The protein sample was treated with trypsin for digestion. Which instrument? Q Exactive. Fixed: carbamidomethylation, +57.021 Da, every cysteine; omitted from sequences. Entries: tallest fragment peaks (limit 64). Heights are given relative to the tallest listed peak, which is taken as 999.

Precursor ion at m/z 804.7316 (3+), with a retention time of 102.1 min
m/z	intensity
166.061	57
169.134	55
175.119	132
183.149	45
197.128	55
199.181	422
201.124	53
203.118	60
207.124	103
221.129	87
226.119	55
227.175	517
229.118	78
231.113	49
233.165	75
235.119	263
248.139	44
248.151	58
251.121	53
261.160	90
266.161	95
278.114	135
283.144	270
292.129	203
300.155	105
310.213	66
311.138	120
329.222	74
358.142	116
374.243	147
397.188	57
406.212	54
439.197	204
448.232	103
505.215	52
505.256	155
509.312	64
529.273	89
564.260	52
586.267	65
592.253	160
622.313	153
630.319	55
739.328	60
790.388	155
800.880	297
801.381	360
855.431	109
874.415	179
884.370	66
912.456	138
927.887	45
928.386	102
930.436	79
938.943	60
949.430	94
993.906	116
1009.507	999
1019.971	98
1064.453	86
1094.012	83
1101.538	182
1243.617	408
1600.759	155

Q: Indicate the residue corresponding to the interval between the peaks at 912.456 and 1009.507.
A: The spacing of 97.051 matches proline (P), whose residue mass is 97.053.

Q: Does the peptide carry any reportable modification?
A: No, nothing to report.

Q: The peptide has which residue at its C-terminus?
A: Arginine, R.

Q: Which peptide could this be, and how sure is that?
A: ILFYQFPMEPHPGPQTPQER (confidence 99%)

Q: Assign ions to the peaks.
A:
ion	m/z
y9	1009.507
b2	227.175
a2	199.181
y11	1243.617
y14++ iso1	801.381
y14++	800.880
internal FY-CO	283.144
internal PH	235.119
internal FYQ	439.197
internal YQ	292.129
y15++	874.415
internal PMEPH	592.253
y9++	505.256
y14	1600.759
y11++	622.313
b3	374.243
y8	912.456
y1	175.119
internal FY	311.138
internal PME	358.142
y7	855.431
internal PH-CO	207.124
y17++	1019.971
internal LF	261.160
y4	529.273
internal LF-CO	233.165
internal FYQF	586.267
internal PQ	226.119
y5	630.319
internal FPME	505.215

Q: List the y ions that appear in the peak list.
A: y1, y4, y5, y7, y8, y9, y11, y14, y15 and y17.

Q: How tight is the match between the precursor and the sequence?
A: The theoretical value, m/z 804.7317, yields a relative error of -0.1 ppm.

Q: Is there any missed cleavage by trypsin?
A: No.

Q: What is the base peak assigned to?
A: m/z 1009.507, ion y9, the last 9 residues (PGPQTPQER), charge 1+.